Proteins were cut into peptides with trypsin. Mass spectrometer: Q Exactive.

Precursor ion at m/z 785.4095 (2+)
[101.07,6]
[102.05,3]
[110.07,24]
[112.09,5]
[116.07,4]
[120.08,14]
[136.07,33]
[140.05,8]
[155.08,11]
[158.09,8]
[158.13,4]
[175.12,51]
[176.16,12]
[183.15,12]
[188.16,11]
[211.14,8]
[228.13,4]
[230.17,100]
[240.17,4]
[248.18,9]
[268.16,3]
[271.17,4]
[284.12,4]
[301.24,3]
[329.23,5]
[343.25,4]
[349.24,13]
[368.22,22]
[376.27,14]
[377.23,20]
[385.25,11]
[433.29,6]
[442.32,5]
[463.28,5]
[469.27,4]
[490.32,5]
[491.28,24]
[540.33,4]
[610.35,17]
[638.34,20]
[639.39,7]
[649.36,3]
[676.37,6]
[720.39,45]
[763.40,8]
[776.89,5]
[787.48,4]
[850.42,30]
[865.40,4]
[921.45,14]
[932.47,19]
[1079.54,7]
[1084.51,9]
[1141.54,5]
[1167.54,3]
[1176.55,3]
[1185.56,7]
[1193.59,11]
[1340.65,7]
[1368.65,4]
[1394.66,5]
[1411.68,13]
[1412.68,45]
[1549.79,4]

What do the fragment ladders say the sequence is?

For the precursor at m/z 785.4095 in charge state 2+, the neutral mass is 1568.804 Da.

The y series is read from the C-terminus and starts from water plus a proton (19.018):
y1 175.12: +156.10 = R
y3 385.25: +210.13 = a gap (could be L/I + P, in either order)
y5 649.36: +264.11 = a gap (could be T + Y, in either order)
y6 720.39: +71.03 = A
y8 932.47: +212.08 = a gap (could be D + P, in either order)
y9 1079.54: +147.07 = F
y10 1193.59: +114.05 = N
Delta (MH+ - last y): 376.22 = F with the terminal +229.16

b ladder, read from the N-terminal end, beginning with a proton (1.007):
b1 377.23: +376.22 = F with the terminal +229.16
b2 491.28: +114.05 = N
b3 638.34: +147.06 = F
b5 850.42: +212.08 = a gap (could be D + P, in either order)
b6 921.45: +71.03 = A
b7 1084.51: +163.06 = Y
b8 1185.56: +101.05 = T
Taking water and the last b ion from MH+ leaves 366.24 = an unresolved gap

Putting the steps together: [+229.1629]-FNF[gap 212.08]AYT[gap 210.13]R. This is not a full sequence.

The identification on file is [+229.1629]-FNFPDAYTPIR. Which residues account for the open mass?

The gap of 212.08 is PD, calculated 212.080.
The gap of 210.13 is PI, calculated 210.137.
Peptide mass: 1568.819 Da (calculated).

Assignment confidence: 99%
Matched peaks:
112.09 imm(R-17)
120.08 imm(F)
136.07 imm(Y)
158.09 y1-17
175.12 y1
183.15 int. PI-28
211.14 int. PI
230.17 tag ion
271.17 y2-17
284.12 int. PDA
349.24 a1
368.22 y3-17
377.23 b1
385.25 y3
463.28 a2
469.27 y4-17
491.28 b2
610.35 a3
638.34 b3
649.36 y5
720.39 y6
776.89 p-17^2
850.42 b5
921.45 b6
932.47 y8
1079.54 y9
1084.51 b7
1167.54 b8-18
1176.55 y10-17
1185.56 b8
1193.59 y10